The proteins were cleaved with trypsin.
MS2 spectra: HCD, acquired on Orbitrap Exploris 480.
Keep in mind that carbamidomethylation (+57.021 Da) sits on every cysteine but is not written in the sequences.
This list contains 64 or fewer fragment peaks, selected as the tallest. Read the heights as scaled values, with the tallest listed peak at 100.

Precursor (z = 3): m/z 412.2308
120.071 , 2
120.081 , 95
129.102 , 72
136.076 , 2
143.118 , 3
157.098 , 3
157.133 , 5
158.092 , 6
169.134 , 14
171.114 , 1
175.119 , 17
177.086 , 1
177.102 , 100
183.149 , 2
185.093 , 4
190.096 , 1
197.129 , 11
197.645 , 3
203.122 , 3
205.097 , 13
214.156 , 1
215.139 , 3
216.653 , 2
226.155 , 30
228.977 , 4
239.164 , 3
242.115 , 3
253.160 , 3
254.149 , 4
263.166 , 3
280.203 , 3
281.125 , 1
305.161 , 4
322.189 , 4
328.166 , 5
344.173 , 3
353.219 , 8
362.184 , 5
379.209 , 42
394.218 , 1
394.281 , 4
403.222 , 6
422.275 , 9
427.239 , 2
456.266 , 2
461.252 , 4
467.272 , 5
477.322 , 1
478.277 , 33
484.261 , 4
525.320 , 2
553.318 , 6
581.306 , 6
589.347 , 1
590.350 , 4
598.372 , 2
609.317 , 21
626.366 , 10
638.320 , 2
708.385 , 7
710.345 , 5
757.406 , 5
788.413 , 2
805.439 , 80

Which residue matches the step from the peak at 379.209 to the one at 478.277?
The interval measures 99.068 and matches valine (V), residue mass 99.068.

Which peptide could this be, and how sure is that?
GFPKPVMVGFR
Reliability: confident

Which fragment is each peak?
* 175.12 = y1
* 322.19 = y2
* 379.21 = y3
* 478.28 = y4
* 609.32 = y5
* 305.16 = y5^2+
* 708.39 = y6
* 805.44 = y7
* 403.22 = y7^2+
* 467.27 = y8^2+
* 205.10 = b2
* 626.37 = b6
* 757.41 = b7
* 158.09 = y1-17
* 362.18 = y3-17
* 461.25 = y4-17
* 788.41 = y7-17
* 177.10 = a2
* 598.37 = a6
* 129.10 = internal-VG-28
* 157.10 = internal-VG
* 169.13 = internal-PV-28
* 197.13 = internal-PV
* 226.16 = internal-PK
* 328.17 = internal-PVM
* 422.28 = internal-PKPV
* 427.24 = internal-PVMV
* 456.27 = internal-KPVM
* 484.26 = internal-PVMVG
* 553.32 = internal-PKPVM
* 120.08 = imm. F

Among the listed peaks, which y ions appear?
y1, y2, y3, y4, y5, y6, y7 and y8.